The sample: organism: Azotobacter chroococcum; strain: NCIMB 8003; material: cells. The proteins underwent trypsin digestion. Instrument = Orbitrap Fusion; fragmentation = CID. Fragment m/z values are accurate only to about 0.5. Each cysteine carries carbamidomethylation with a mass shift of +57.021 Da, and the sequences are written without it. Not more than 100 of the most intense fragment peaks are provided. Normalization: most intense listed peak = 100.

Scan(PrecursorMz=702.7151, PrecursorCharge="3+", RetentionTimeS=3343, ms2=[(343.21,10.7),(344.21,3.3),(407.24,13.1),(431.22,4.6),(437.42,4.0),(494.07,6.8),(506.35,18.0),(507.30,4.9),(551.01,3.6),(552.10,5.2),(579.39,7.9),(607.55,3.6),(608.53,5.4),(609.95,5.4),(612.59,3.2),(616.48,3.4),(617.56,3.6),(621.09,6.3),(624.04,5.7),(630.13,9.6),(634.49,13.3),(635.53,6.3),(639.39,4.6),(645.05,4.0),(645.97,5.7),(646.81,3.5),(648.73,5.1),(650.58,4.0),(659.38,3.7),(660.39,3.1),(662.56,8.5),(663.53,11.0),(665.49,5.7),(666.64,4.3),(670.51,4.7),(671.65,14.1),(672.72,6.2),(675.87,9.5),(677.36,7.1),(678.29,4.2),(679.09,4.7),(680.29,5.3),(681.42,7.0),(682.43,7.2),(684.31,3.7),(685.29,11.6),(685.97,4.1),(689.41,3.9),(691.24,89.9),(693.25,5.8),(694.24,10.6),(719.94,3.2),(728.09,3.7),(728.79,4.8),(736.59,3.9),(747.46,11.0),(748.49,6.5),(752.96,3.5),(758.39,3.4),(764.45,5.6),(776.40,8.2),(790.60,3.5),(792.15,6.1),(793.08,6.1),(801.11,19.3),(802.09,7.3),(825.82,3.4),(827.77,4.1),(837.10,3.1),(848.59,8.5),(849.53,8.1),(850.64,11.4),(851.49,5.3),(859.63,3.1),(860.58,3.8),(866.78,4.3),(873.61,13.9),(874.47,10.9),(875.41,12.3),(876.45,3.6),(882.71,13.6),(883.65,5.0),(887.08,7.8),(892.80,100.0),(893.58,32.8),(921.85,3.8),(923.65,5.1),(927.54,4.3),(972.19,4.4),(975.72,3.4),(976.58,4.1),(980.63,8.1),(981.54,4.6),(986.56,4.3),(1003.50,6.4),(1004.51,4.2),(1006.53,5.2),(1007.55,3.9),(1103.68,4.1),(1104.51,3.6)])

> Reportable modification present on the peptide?
Yes, it has oxidation on M3.

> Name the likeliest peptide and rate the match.
RNM[Oxidation]IQVDLNGTTLQYPVK (0.99)

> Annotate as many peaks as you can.
343.21	y(3)+ +PVK
506.35	y(4)+ +Y
634.49	y(5)+ +Q
747.46	y(6)+ +L
848.59	y(7)+ +T
1006.53	y(9)+ +GT
659.38	b(5)+
758.39	b(6)+ +V
986.56	b(8)+ +DL
630.13	b(11)++ +NGT
801.11	b(14)++ +TLQ
882.71	b(15)++ +Y
980.63	b(17)++ +PV
671.65	b(12)-H2O++
873.61	b(7)+ or b(15)-H2O++
507.30	y(4)+ 13C
635.53	y(5)+ 13C
748.49	y(6)+ 13C
1007.55	y(9)+ 13C

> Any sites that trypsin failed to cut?
1: after R1.

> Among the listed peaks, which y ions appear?
y3, y4, y5, y6, y7 and y9.